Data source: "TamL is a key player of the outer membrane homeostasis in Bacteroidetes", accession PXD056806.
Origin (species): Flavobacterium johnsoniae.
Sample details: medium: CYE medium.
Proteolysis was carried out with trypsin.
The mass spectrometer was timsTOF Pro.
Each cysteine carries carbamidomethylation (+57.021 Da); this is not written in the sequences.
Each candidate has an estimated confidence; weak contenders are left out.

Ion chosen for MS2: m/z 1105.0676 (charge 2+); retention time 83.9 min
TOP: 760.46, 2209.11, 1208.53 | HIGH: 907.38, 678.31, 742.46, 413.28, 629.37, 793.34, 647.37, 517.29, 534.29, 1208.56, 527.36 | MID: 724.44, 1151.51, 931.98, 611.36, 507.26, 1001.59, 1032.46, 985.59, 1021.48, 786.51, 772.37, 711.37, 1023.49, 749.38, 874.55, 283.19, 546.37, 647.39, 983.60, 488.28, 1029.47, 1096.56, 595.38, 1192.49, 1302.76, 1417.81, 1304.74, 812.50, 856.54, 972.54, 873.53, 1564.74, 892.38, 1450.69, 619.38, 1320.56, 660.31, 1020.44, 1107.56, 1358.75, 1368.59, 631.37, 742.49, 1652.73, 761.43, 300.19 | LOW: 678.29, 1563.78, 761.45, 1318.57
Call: SFISVLILQGMINDPSTDMK
Conf.: 90%
Modified residues: none
Elemental formula: C97H161N23O31S2
Precursor mass error: +1.6 ppm
Neutral mass: 2208.121 Da
Interpreted peaks: y6 = 678.31, y7 = 793.34, y8 = 907.38, y10 = 1151.51, y11 = 1208.53, b5 = 534.29, b6 = 647.37, b7 = 760.46, b8 = 873.53, b9 = 1001.59, b12 = 1302.76, y6-H2O = 660.31, y12-H2O = 1318.57, b6-H2O = 629.37, b7-H2O = 742.46, b9-H2O = 983.60, p-NH3++ = 1096.56, p = 2209.11, internal ISV = 300.19, internal ISVL = 413.28